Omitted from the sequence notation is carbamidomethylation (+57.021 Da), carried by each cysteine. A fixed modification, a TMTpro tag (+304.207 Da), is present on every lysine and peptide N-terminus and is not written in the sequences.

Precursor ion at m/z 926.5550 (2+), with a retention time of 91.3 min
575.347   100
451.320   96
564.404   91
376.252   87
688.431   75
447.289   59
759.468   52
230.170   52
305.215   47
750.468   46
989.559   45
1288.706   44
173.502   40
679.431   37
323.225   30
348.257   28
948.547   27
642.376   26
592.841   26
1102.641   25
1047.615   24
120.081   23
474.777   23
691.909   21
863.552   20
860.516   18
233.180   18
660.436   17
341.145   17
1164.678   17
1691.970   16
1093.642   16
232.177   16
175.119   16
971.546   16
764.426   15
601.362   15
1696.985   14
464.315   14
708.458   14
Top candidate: AAQLATEIADIK (confidence 0.99)
Calculated monoisotopic mass: 1851.0963 Da | Share of listed intensity explained: 68% | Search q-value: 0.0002 | From protein: Early endosome antigen 1 (Eea1, A0A8I6AIN6) | Protein positions: 312-323 | Organism: Rattus norvegicus | Residues the ladder does not order: none
Peak annotations:
- 451.320: y1
- 564.404: y2
- 679.431: y3
- 750.468: y4
- 863.552: y5
- 1093.642: y7
- 1164.678: y8
- 376.252: b1
- 447.289: b2
- 575.347: b3
- 688.431: b4
- 759.468: b5
- 860.516: b6
- 989.559: b7
- 1102.641: b8
- 1288.706: b10
- 971.546: b7-H2O
- 348.257: a1
- 660.436: a4
- 305.215: cleaved tag

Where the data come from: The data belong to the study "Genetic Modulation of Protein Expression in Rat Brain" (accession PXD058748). Species of origin: Rattus norvegicus. Sample details: material: whole brain. Cleaved with trypsin. Mass spectrometer: Orbitrap Fusion. Fragmentation method: HCD.